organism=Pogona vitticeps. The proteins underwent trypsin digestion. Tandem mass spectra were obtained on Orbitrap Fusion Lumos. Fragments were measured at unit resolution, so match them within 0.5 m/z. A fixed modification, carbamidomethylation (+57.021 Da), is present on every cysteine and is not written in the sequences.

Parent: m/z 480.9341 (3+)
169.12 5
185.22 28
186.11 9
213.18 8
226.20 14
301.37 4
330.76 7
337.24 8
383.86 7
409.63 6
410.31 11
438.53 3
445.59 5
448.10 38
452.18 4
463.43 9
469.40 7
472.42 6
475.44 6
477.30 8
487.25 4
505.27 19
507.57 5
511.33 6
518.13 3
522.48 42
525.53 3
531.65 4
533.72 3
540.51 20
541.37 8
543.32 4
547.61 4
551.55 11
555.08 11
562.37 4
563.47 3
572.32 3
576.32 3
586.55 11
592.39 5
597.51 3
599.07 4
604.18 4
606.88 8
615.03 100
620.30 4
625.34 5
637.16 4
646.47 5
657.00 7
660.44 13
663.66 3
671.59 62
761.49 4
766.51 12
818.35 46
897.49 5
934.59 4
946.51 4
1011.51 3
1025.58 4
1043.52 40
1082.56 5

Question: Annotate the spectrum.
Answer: [(463.43, "y4"), (592.39, "y5 +E"), (818.35, "y7 +PE"), (946.51, "y8 +K"), (1043.52, "y9 +P"), (522.48, "y9 2+"), (586.55, "y10 2+ +K"), (615.03, "y11 2+ +G"), (671.59, "y12 2+ +L"), (448.10, "y12 3+"), (213.18, "b2 +VL"), (555.08, "b10 2+"), (477.30, "b5-H2O"), (185.22, "a2")]

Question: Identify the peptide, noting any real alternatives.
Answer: VLGKPKPEEMNAK
Chance of being right: 99%